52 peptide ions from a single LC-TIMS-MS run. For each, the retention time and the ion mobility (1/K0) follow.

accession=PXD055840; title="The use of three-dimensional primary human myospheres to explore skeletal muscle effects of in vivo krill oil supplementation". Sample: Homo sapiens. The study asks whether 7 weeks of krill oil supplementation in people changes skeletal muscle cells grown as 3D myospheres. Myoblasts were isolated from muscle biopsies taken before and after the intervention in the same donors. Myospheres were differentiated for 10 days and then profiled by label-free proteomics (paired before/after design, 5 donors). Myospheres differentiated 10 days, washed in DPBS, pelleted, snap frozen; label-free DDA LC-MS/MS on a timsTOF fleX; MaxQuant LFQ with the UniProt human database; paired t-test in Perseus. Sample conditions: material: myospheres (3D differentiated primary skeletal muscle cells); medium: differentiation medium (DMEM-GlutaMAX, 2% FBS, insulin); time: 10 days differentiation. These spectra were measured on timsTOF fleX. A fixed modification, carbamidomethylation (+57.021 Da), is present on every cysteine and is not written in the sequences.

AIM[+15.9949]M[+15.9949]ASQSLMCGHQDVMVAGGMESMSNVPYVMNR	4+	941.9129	33.4	1.110
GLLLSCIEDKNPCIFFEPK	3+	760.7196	36.7	0.977
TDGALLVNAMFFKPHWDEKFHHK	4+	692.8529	31.3	0.889
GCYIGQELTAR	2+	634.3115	21.7	0.897
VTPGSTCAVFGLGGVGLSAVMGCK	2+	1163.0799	39.8	1.226
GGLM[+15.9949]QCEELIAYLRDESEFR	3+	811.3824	37.3	1.013
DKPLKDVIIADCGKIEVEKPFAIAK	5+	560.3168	28.6	0.883
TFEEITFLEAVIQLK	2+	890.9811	42.1	1.165
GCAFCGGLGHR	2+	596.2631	20.0	0.871
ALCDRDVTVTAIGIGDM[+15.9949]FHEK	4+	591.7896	28.3	0.865
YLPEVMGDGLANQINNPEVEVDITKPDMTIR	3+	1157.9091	36.5	1.127
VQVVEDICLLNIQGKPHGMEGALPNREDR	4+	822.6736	29.8	1.031
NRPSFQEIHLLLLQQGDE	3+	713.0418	34.3	0.858
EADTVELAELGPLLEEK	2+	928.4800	38.4	1.109
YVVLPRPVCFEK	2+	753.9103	26.9	1.011
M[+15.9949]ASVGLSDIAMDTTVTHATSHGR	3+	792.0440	24.6	0.987
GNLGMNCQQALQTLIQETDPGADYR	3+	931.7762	39.5	0.973
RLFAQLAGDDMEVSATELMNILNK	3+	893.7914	42.0	1.121
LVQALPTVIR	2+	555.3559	33.9	0.881
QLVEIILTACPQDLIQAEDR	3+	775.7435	41.2	0.884
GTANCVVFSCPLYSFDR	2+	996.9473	34.7	1.121
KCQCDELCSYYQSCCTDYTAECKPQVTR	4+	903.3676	24.2	0.989
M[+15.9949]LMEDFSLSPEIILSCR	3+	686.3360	41.1	0.922
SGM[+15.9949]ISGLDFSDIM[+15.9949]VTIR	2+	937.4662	36.5	1.102
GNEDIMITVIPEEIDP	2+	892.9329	41.7	1.067
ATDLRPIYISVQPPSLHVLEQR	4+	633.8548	33.2	0.903
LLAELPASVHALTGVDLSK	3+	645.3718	34.9	0.874
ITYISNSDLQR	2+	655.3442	20.2	0.926
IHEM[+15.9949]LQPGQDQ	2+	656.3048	10.5	0.891
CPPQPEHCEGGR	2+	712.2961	5.4	0.879
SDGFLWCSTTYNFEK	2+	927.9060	34.7	1.092
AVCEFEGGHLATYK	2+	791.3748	19.2	1.010
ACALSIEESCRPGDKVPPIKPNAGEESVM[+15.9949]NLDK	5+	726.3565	23.0	0.938
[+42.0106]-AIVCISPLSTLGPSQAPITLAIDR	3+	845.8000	36.1	1.050
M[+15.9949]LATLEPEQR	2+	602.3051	17.0	0.860
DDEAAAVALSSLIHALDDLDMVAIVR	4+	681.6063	42.2	0.948
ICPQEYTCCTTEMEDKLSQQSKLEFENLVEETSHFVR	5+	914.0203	41.5	1.034
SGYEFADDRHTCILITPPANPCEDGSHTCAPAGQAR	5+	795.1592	24.9	1.001
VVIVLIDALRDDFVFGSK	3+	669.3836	42.0	0.882
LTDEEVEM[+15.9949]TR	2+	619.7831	11.4	0.855
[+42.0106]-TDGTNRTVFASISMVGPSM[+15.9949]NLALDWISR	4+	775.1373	39.4	0.991
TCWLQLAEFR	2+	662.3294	36.6	0.921
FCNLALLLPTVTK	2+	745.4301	39.2	0.989
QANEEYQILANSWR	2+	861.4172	32.3	1.039
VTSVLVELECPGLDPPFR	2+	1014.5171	39.5	1.169
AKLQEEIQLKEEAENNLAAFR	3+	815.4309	29.3	0.974
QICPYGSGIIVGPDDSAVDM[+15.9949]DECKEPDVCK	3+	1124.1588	27.8	1.036
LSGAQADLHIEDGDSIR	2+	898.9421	21.3	1.115
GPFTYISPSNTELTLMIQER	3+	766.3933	39.1	0.972
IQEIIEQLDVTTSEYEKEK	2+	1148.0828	32.1	1.263
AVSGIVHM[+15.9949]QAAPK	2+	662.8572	9.8	0.935
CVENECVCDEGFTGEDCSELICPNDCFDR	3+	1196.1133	31.6	1.047